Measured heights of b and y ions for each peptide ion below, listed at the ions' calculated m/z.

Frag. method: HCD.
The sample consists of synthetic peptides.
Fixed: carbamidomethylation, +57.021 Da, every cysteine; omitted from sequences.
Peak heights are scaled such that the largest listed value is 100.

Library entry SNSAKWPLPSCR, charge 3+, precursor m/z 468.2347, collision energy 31
peak 915.451 3 <y7>; peak 884.462 1 <b8>; peak 771.378 2 <b7>; peak 729.371 12 <y6>; peak 674.326 14 <b6>; peak 658.332 8 <y11(2+)>; peak 632.318 2 <y5>; peak 519.234 100 <y4>; peak 488.246 3 <b5>; peak 422.182 10 <y3>;
peak 386.193 5 <b7(2+)>; peak 360.151 1 <b4>; peak 335.150 2 <y2>; peak 289.114 1 <b3>; peak 260.121 15 <y4(2+)>; peak 202.082 11 <b2>; peak 175.119 12 <y1>

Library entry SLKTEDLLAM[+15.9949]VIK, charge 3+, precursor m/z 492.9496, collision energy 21
peak 1217.645 1 <b11>; peak 900.504 4 <b8>; peak 803.506 2 <y7>; peak 787.420 58 <b7>; peak 695.405 1 <y12(2+)>; peak 690.422 43 <y6>; peak 674.336 46 <b6>; peak 638.863 15 <y11(2+)>; peak 609.326 5 <b11(2+)>; peak 577.338 100 <y5>;
peak 559.792 5 <b10(2+)>; peak 559.309 3 <b5>; peak 506.301 13 <y4>; peak 486.274 3 <b9(2+)>; peak 450.755 8 <b8(2+)>; peak 402.257 4 <y7(2+)>; peak 394.213 11 <b7(2+)>; peak 359.265 3 <y3>; peak 345.715 29 <y6(2+)>; peak 337.671 6 <b6(2+)>;
peak 289.173 9 <y5(2+)>; peak 260.197 4 <y2>; peak 201.123 5 <b2>; peak 147.113 9 <y1>

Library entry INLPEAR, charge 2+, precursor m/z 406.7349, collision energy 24
peak 699.378 35 <y6>; peak 585.336 47 <y5>; peak 472.251 100 <y4>; peak 375.199 7 <y3>; peak 341.218 9 <b3>; peak 293.171 5 <y5(2+)>; peak 246.156 14 <y2>; peak 236.629 6 <y4(2+)>; peak 228.134 78 <b2>; peak 175.119 2 <y1>

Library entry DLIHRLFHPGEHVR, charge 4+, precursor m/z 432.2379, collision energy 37
peak 895.515 5 <b7>; peak 749.413 3 <y12(2+)>; peak 748.446 4 <b6>; peak 694.363 70 <y6>; peak 692.871 7 <y11(2+)>; peak 635.362 5 <b5>; peak 624.341 3 <y10(2+)>; peak 597.310 80 <y5>; peak 540.289 18 <y4>; peak 499.944 9 <y12(3+)>;
peak 462.250 13 <y11(3+)>; peak 416.215 3 <y7(2+)>; peak 411.246 30 <y3>; peak 374.727 3 <b6(2+)>; peak 347.685 100 <y6(2+)>; peak 318.185 3 <b5(2+)>; peak 299.159 9 <y5(2+)>; peak 274.187 17 <y2>; peak 270.648 1 <y4(2+)>; peak 240.134 3 <b4(2+)>;
peak 229.118 13 <b2>; peak 206.127 9 <y3(2+)>; peak 175.119 55 <y1>

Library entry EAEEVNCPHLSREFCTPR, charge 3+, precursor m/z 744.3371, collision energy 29
peak 1051.481 2 <y17(2+)>; peak 1015.962 32 <y16(2+)>; peak 951.441 37 <y15(2+)>; peak 886.920 52 <y14(2+)>; peak 837.385 100 <y13(2+)>; peak 809.361 2 <y6>; peak 780.364 35 <y12(2+)>; peak 700.349 54 <y11(2+)>; peak 680.318 3 <y5>; peak 672.284 2 <b6>;
peak 651.822 6 <y10(2+)>; peak 583.293 8 <y9(2+)>; peak 558.241 2 <b5>; peak 533.250 2 <y4>; peak 526.751 10 <y8(2+)>; peak 459.172 6 <b4>; peak 330.130 6 <b3>; peak 272.172 2 <y2>; peak 201.087 9 <b2>; peak 175.119 3 <y1>

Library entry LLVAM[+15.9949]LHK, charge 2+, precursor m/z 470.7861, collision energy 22
peak 827.481 9 <y7>; peak 794.459 6 <b7>; peak 714.397 100 <y6>; peak 657.400 1 <b6>; peak 615.328 35 <y5>; peak 544.291 6 <y4>; peak 414.244 24 <y7(2+)>; peak 397.256 2 <y3>; peak 357.702 34 <y6(2+)>; peak 326.244 8 <b3>;
peak 284.172 4 <y2>; peak 227.175 67 <b2>; peak 147.113 8 <y1>

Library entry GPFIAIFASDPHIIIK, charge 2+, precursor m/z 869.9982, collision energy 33
peak 1584.915 2 <y14>; peak 1479.799 4 <b14>; peak 1437.846 4 <y13>; peak 1366.715 4 <b13>; peak 1324.762 26 <y12>; peak 1253.725 27 <y11>; peak 1140.641 48 <y10>; peak 1019.520 3 <b10>; peak 993.573 27 <y9>; peak 922.536 17 <y8>;
peak 817.461 5 <b8>; peak 746.424 6 <b7>; peak 720.477 100 <y6>; peak 719.427 1 <y13(2+)>; peak 623.424 4 <y5>; peak 599.355 18 <b6>; peak 570.824 2 <y10(2+)>; peak 486.365 8 <y4>; peak 486.271 47 <b5>; peak 415.234 18 <b4>;
peak 373.281 16 <y3>; peak 302.150 87 <b3>; peak 260.197 12 <y2>; peak 155.081 37 <b2>; peak 147.113 14 <y1>

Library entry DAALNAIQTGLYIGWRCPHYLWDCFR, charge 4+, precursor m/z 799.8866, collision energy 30
peak 1356.652 2 <y21(2+)>; peak 1321.133 13 <y20(2+)>; peak 1264.591 38 <y19(2+)>; peak 1200.562 49 <y18(2+)>; peak 1150.038 32 <y17(2+)>; peak 1121.527 7 <y16(2+)>; peak 1064.985 24 <y15(2+)>; peak 1059.472 9 <y7>; peak 983.454 16 <y14(2+)>; peak 980.479 6 <y23(3+)>;
peak 942.785 22 <y22(3+)>; peak 926.912 31 <y13(2+)>; peak 905.776 13 <b23(3+)>; peak 904.770 16 <y21(3+)>; peak 898.401 12 <y12(2+)>; peak 896.408 13 <y6>; peak 881.091 24 <y20(3+)>; peak 872.462 2 <b16(2+)>; peak 843.397 31 <y19(3+)>; peak 805.361 3 <y11(2+)>;
peak 800.710 18 <y18(3+)>; peak 783.324 10 <y5>; peak 767.713 7 <b20(3+)>; peak 713.358 2 <b19(3+)>; peak 710.326 2 <y15(3+)>; peak 647.295 2 <y9(2+)>; peak 597.245 2 <y4>; peak 556.273 13 <b6>; peak 485.235 2 <b5>; peak 482.218 21 <y3>;
peak 371.193 14 <b4>; peak 258.108 100 <b3>; peak 187.071 80 <b2>; peak 175.119 9 <y1>

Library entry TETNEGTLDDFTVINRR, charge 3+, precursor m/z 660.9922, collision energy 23
peak 940.461 3 <y16(2+)>; peak 875.940 100 <y15(2+)>; peak 825.416 32 <y14(2+)>; peak 768.394 25 <y13(2+)>; peak 703.873 65 <y12(2+)>; peak 675.362 11 <y11(2+)>; peak 624.838 10 <y10(2+)>; peak 575.231 6 <b5>; peak 568.296 5 <y9(2+)>; peak 510.783 5 <y8(2+)>;
peak 453.269 5 <y7(2+)>; peak 446.188 2 <b4>; peak 332.145 8 <b3>; peak 231.098 51 <b2>

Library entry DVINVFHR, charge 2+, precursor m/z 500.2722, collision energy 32
peak 785.442 51 <y6>; peak 672.358 100 <y5>; peak 558.315 29 <y4>; peak 541.298 4 <b5>; peak 459.246 40 <y3>; peak 442.759 3 <y7(2+)>; peak 442.230 9 <b4>; peak 393.224 19 <y6(2+)>; peak 336.682 8 <y5(2+)>; peak 328.187 9 <b3>;
peak 312.178 12 <y2>; peak 279.661 2 <y4(2+)>; peak 215.103 42 <b2>; peak 175.119 19 <y1>

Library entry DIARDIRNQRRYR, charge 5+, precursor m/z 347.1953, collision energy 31
peak 571.283 68 <b5>; peak 456.257 54 <b4>; peak 446.747 4 <y6(2+)>; peak 426.238 7 <y9(3+)>; peak 387.895 100 <y8(3+)>; peak 350.201 5 <y7(3+)>; peak 338.182 11 <y2>; peak 300.155 2 <b3>; peak 298.167 7 <y6(3+)>; peak 260.153 4 <y5(3+)>;
peak 247.645 4 <y3(2+)>; peak 229.118 9 <b2>; peak 175.119 71 <y1>

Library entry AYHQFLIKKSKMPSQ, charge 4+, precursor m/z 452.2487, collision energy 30
peak 933.519 3 <y8>; peak 873.462 10 <b7>; peak 805.424 16 <y7>; peak 786.440 4 <y13(2+)>; peak 760.378 29 <b6>; peak 738.413 16 <b12(2+)>; peak 717.911 10 <y12(2+)>; peak 677.329 13 <y6>; peak 672.893 4 <b11(2+)>; peak 653.881 8 <y11(2+)>;
peak 647.294 34 <b5>; peak 580.347 10 <y10(2+)>; peak 578.984 40 <y14(3+)>; peak 553.973 51 <b14(3+)>; peak 524.962 65 <b13(3+)>; peak 524.629 57 <y13(3+)>; peak 523.805 13 <y9(2+)>; peak 501.282 9 <b8(2+)>; peak 500.225 25 <b4>; peak 492.611 18 <b12(3+)>;
peak 467.263 22 <y8(2+)>; peak 462.202 5 <y4>; peak 436.257 3 <y11(3+)>; peak 403.215 6 <y7(2+)>; peak 380.692 3 <b6(2+)>; peak 372.167 42 <b3>; peak 331.161 26 <y3>; peak 324.150 4 <b5(2+)>; peak 235.108 18 <b2>; peak 234.108 13 <y2>;
peak 147.076 100 <y1>